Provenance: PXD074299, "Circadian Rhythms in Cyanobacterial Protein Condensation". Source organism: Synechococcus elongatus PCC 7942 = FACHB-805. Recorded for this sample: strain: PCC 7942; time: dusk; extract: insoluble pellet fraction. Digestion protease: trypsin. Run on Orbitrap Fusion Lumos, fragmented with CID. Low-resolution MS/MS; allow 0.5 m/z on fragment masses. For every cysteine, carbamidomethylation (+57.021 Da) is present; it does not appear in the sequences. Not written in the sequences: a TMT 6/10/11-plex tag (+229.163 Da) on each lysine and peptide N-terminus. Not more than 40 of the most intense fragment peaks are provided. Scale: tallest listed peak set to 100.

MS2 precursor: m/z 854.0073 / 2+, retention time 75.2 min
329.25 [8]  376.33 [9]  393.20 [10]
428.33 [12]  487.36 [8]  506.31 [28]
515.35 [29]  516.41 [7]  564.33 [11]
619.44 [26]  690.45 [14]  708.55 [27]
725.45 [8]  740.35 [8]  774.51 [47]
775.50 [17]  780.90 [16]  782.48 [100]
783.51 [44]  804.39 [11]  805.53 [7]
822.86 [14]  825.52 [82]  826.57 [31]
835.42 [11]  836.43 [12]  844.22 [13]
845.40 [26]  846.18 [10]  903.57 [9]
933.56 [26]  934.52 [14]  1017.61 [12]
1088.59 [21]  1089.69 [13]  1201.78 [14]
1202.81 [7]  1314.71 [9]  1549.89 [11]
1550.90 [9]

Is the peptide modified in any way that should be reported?
No, there is none to report.

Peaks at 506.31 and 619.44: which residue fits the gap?
With a residue mass of 113.08, leucine or isoleucine (L/I) matches the gap of 113.13.

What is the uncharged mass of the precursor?
1706.000 Da, calculated as (m/z − 1.00728) × 2.

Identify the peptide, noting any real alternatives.
YLLANEPLSTK
ID confidence: very high
Other possibilities: n/a

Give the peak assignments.
mz,ion
774.51,y5
506.31,b2
619.44,b3
933.56,b6
1088.59,y8
775.50,y5 iso1
1201.78,y9
690.45,b4
934.52,b6 iso1
1089.69,y8 iso1
1017.61,y7
804.39,b5
564.33,y3
393.20,b1
903.57,y6
376.33,y1
1314.71,y10 or b10-NH3
1202.81,y9 iso1
805.53,b5 iso1

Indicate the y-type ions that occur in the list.
y1, y3, y5, y6, y7, y8 and y9.